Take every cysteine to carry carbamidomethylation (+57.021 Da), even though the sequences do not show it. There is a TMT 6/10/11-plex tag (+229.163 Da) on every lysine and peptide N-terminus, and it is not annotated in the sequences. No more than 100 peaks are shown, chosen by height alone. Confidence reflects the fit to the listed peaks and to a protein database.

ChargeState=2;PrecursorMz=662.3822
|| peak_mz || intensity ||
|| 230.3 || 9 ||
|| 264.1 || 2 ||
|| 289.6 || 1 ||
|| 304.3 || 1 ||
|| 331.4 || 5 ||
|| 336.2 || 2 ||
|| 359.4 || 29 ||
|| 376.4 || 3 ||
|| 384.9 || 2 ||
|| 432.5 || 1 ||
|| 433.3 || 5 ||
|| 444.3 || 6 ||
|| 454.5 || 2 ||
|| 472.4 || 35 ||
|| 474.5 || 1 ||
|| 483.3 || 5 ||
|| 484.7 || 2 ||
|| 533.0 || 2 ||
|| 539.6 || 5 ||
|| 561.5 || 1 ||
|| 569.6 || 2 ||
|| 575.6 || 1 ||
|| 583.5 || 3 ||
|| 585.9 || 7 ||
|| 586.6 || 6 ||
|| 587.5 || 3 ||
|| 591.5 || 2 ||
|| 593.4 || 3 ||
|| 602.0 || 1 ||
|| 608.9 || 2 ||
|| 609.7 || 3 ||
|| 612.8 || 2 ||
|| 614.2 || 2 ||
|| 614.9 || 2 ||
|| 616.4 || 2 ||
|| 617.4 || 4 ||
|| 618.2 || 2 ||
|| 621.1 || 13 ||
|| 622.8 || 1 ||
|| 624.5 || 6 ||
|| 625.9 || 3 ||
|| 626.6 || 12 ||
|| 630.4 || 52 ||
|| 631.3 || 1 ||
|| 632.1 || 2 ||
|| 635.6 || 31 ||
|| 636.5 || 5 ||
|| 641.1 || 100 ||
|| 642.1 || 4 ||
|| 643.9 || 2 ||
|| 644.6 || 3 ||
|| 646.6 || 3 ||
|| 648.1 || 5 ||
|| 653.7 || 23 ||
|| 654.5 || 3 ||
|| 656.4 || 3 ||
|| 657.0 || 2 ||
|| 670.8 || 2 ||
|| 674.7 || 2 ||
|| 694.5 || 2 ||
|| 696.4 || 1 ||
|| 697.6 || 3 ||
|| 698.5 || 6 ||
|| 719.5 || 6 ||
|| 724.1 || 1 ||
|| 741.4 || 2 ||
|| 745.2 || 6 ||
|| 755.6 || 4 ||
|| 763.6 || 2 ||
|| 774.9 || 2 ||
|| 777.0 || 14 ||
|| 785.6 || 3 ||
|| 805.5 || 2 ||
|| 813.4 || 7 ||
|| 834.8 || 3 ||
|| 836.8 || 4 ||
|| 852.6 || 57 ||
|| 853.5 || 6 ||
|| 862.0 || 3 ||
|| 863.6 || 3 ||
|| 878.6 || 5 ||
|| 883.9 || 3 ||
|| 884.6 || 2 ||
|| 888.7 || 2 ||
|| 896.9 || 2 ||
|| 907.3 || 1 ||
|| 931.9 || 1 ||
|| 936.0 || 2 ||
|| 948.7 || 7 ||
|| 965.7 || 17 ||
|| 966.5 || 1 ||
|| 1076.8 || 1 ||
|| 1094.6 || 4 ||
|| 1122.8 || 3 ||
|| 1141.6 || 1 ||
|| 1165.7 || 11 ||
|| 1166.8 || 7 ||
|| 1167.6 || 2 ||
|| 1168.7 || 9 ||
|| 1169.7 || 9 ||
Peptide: ELPESYK, almost certain, 98%
PTMs: only the fixed ones
Formula: C55[13C]8H100N10[15N]2O18
Theoretical neutral mass: 1322.7488 Da
Mass error: +0.8 ppm
Protein: Nucleoside diphosphate-linked moiety X motif 6 (Nudt6, Q8CH40)
Protein positions: 301-307
Measured neutral mass: 1322.750 Da
Residues the ladder does not order: none
Peak annotations: y5 at 852.6, b2 at 472.4, b1 or y1-NH3 at 359.4, precursor-H2O^2 at 653.7, y6 at 965.7, y3 at 626.6, y5 M+1 at 853.5, b4 at 698.5, y2 at 539.6, a1 at 331.4, y4 at 755.6, b5 at 785.6, y1 at 376.4, b2-H2O at 454.5, y6 M+1 at 966.5

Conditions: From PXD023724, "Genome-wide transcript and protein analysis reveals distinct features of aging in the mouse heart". Organism(s): Mus musculus. Cross-sectional aging study of hearts from genetically diverse Diversity Outbred mice at 6, 12 and 18 months of age, combining transcriptome and TMT proteome data to find age-related changes and genetic loci modulating them. Ten mice of mixed age and sex were labelled per TMT 10-plex batch, and each batch was fractionated. Whole hearts lysed in SDS buffer, reduced/alkylated, methanol/chloroform precipitated, Lys-C/trypsin digested, TMT 10-plex labelled, basic reversed-phase fractionated into 24 fractions, LC-MS/MS on Orbitrap Fusion. Conditions of this sample: strain: Diversity Outbred; material: heart; mixed in run: 10 mice of ages 6, 12 and 18 months, both sexes. Proteins were subjected to digestion with trypsin. Instrument used: Orbitrap Fusion. Fragmentation used: CID. Low-resolution MS/MS; allow 0.5 m/z on fragment masses.